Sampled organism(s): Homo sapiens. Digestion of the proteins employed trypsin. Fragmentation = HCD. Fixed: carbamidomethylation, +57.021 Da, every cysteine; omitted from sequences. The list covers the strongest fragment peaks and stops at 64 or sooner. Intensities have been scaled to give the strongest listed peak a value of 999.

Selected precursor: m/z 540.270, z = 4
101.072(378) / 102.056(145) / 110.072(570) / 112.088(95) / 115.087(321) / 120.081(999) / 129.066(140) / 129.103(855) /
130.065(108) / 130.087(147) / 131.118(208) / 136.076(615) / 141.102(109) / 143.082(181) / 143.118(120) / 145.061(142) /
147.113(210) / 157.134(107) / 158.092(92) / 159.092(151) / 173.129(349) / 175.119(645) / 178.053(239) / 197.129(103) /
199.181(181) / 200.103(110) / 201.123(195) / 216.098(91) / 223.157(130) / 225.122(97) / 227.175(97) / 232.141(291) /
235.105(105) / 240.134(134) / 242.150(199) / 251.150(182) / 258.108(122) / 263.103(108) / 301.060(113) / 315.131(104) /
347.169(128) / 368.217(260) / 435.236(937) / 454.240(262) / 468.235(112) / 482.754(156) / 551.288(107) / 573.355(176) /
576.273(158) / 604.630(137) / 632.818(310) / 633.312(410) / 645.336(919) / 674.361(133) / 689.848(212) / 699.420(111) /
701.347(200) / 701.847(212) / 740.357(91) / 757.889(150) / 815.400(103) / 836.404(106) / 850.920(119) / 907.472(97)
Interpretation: LSGAQ[Deamidated]ADLHIEDGDSIRFGR
P(correct): 0.70
Lower-ranked matches: LSGAQADLHIEDGDSIRFGR selected as M+1 (prob. 0.25)
Protein: Persulfide dioxygenase ETHE1, mitochondrial (ETHE1, O95571); Location: 105-124; Species: Homo sapiens; Measured neutral mass: 2157.051 Da
Assigned peaks for the leading candidate: 102.056 [imm(E)], 110.072 [imm(H)], 112.088 [imm(R-NH3)], 120.081 [imm(F)], 158.092 [y1-NH3], 173.129 [a2], 175.119 [y1], 201.123 [b2], 216.098 [int SGA], 232.141 [y2], 240.134 [b3-H2O], 258.108 [int GAQ[Deamidated]], 368.217 [y6^2+], 454.240 [y8^2+], 576.273 [y10^2+], 632.818 [y11^2+], 701.347 [y12^2+], 701.847 [y12^2+ 13C], 757.889 [y13^2+], 815.400 [y14^2+], 850.920 [y15^2+], 907.472 [y8]